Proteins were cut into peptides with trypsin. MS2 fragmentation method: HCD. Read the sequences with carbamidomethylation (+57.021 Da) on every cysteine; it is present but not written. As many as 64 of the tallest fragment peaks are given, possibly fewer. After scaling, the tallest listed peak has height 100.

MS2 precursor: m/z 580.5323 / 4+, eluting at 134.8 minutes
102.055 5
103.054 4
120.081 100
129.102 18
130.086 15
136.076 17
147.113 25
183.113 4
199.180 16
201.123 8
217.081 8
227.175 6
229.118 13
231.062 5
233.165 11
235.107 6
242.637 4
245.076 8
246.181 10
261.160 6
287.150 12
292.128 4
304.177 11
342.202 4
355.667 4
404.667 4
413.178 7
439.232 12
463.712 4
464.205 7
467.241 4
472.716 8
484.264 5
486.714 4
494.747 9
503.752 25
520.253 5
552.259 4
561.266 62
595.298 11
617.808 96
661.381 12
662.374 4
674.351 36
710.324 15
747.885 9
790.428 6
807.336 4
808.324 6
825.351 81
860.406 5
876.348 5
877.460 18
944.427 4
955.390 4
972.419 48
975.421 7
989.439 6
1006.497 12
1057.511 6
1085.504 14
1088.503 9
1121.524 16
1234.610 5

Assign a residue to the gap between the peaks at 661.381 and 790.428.
Delta = 129.047; match: glutamate (E) (residue mass 129.043).

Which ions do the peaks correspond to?
y1 +K	147.113
y2 +V	246.181
y5 +CRV	661.381
y6 +E	790.428
y7 +S	877.460
y7²⁺	439.232
y8 +E	1006.497
y8²⁺	503.752
y9 +D	1121.524
y9²⁺	561.266
y10 +L	1234.610
y10²⁺	617.808
y11²⁺ +L	674.351
y12²⁺ +F	747.885
b2 +FR	304.177
b3 +Y	467.241
b4 +Q	595.298
b5 +D	710.324
b5²⁺	355.667
b6 +D	825.351
b6²⁺	413.178
b7 +F	972.419
b7²⁺	486.714
b8 +L	1085.504
y1-H2O	129.102
y1-NH3	130.086
y8-H2O²⁺	494.747
y9-H2O²⁺	552.259
b2-NH3	287.150
b6-H2O	807.336
b6-NH3	808.324
b6-NH3²⁺	404.667
b7-NH3	955.390
a7	944.427
a8	1057.511
LL-CO internal	199.180
LD-CO internal	201.123
ES internal	217.081
LL internal	227.175
LD internal	229.118
DD internal	231.062
FL-CO internal	233.165
DE internal	245.076
FL internal	261.160
YQ internal	292.128
LLD internal	342.202
Imm-E	102.055
Imm-F	120.081
Imm-Y	136.076

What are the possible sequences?
FRYQDDFLLDESECRVVK
Probability: 99%

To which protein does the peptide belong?
Serine/threonine-protein kinase DCLK1 (DCLK1, O15075), residues 263 to 280.

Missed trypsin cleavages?
Count: 2. Location: after R2 and R15.

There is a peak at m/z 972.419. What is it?
m/z 972.419: b7, the first 7 residues (FRYQDDF), charge 1+.

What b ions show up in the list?
b2, b3, b4, b5, b6, b7 and b8.